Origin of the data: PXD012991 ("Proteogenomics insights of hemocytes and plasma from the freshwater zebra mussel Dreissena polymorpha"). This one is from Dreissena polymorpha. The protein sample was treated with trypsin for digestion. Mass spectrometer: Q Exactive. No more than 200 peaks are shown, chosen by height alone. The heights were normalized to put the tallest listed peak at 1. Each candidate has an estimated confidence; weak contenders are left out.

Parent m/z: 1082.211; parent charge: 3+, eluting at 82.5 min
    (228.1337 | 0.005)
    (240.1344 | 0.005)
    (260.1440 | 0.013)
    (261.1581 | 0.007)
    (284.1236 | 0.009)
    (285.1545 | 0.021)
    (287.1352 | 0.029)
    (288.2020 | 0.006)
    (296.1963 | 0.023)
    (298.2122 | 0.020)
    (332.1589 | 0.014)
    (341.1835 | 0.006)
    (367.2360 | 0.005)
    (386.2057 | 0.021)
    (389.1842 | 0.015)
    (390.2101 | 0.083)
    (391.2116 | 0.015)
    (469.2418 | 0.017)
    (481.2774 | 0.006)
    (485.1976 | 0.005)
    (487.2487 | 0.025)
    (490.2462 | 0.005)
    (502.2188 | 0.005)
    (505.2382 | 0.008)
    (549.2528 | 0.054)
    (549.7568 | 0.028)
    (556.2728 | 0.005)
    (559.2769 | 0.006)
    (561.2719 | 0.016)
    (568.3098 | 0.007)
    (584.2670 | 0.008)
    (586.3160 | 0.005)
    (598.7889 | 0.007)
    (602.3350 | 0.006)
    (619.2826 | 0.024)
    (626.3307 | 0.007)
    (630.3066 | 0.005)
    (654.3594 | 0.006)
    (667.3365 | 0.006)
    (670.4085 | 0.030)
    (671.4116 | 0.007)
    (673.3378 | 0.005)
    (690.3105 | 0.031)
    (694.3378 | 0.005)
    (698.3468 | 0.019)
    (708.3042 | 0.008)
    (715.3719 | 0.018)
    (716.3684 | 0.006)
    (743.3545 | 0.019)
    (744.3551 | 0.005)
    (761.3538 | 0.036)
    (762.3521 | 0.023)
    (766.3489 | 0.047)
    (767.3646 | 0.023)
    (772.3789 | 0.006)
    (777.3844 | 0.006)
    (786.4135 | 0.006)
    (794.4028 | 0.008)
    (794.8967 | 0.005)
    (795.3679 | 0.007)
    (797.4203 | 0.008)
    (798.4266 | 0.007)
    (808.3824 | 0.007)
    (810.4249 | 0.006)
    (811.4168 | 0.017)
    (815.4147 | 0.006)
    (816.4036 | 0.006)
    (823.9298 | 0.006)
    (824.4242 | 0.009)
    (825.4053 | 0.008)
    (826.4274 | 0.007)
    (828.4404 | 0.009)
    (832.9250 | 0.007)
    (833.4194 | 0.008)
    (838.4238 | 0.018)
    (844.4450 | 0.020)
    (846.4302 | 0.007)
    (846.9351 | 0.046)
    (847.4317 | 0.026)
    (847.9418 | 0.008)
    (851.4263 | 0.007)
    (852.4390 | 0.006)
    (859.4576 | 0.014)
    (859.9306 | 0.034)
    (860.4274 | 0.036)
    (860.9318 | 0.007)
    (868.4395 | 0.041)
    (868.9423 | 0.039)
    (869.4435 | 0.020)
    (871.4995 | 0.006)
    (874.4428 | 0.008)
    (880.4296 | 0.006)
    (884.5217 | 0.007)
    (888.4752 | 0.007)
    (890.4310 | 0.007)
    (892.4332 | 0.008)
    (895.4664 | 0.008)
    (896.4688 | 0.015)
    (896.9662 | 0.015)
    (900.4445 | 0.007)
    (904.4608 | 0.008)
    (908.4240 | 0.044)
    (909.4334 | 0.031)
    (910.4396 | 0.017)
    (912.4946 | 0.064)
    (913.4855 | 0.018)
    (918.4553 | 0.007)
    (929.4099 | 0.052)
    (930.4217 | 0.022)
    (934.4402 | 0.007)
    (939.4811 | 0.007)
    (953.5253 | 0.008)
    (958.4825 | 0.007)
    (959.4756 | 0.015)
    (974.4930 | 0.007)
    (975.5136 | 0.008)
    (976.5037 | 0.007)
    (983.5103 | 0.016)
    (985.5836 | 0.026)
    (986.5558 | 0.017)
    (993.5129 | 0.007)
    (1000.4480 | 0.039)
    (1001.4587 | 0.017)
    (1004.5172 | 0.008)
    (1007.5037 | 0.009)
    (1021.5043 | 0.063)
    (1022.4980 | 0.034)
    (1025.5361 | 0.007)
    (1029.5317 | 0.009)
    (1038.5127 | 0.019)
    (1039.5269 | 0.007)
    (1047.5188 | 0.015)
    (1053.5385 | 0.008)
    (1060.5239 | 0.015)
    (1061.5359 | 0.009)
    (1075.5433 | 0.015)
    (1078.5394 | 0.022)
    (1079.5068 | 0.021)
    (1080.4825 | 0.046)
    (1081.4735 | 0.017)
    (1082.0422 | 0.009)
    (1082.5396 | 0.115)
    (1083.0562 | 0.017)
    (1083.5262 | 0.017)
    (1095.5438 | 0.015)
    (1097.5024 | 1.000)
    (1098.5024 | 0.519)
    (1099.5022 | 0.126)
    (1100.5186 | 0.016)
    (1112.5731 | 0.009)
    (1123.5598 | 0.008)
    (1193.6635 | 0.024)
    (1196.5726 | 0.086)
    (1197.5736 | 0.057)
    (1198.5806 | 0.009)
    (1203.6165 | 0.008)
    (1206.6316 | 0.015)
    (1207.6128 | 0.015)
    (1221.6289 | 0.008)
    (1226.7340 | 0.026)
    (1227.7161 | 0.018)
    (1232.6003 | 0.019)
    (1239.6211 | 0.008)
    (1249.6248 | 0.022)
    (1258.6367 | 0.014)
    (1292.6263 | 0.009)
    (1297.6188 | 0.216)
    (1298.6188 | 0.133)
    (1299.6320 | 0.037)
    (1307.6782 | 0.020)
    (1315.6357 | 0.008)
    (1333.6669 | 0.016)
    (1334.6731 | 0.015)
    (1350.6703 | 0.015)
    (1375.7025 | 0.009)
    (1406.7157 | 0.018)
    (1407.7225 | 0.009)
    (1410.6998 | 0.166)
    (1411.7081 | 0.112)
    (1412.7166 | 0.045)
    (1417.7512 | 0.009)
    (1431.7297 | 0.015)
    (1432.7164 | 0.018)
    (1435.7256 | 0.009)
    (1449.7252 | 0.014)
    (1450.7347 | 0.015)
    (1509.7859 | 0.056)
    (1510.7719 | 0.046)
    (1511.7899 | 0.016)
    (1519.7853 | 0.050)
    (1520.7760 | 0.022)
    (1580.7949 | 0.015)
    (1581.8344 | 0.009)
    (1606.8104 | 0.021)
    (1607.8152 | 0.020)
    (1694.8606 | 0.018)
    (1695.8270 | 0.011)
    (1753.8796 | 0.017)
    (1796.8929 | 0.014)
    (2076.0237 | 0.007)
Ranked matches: {"MKETAEAFLGK[+43.0058]TVTNAVITVPAYFNDSQR": 0.90}
Chemical formula: C143H226N38O46S | Share of listed intensity explained: 69% | Bonds covered: 24 of 28 | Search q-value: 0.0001 | Protein: Heat shock protein 70 (DPMN_076441, A0A9D3YM93) | Precursor neutral mass: 3243.611 Da
Peak labels:
ion	m/z
b2	260.1440
int(FL)	261.1581
int(NAV)	285.1545
int(TNA)	287.1352
int(PAY)	332.1589
int(VTNA)	386.2057
b3	389.1842
y3	390.2101
y3+i	391.2116
y4	505.2382
y9^2	549.2528
y9^2+i	549.7568
b5	561.2719
y10^2	598.7889
y5	619.2826
b12-17^2	667.3365
b6	690.3105
int(PAYFND)	708.3042
b7	761.3538
b7+i	762.3521
y6	766.3489
b15-18^2	823.9298
b15-18^2+i	824.4242
b15^2	832.9250
b15^2+i	833.4194
b16-17^2	859.9306
b16-17^2+i	860.4274
b16-17^2+2i	860.9318
b16^2	868.4395
b16^2+i	868.9423
b16^2+2i	869.4435
a8	880.4296
b8	908.4240
b8+i	909.4334
b8+2i	910.4396
y7	929.4099
y17-17^2	939.4811
a9	993.5129
y8	1000.4480
y8+i	1001.4587
b9	1021.5043
b10-18	1060.5239
b10-18+i	1061.5359
y19-17^2	1075.5433
b10	1078.5394
y9-18	1079.5068
y9-17	1080.4825
y9	1097.5024
y9+i	1098.5024
y9+2i	1099.5022
y20^2	1112.5731
y10	1196.5726
y10+i	1197.5736
y10+2i	1198.5806
a11	1221.6289
b11-17	1232.6003
b11	1249.6248
y11	1297.6188
y11+i	1298.6188
y11+2i	1299.6320
b12-17	1333.6669
b12-17+i	1334.6731
b12	1350.6703
y12	1410.6998
y12+i	1411.7081
y12+2i	1412.7166
b13-18	1431.7297
b13-17	1432.7164
b13	1449.7252
b13+i	1450.7347
y13	1509.7859
y14	1580.7949
y15	1694.8606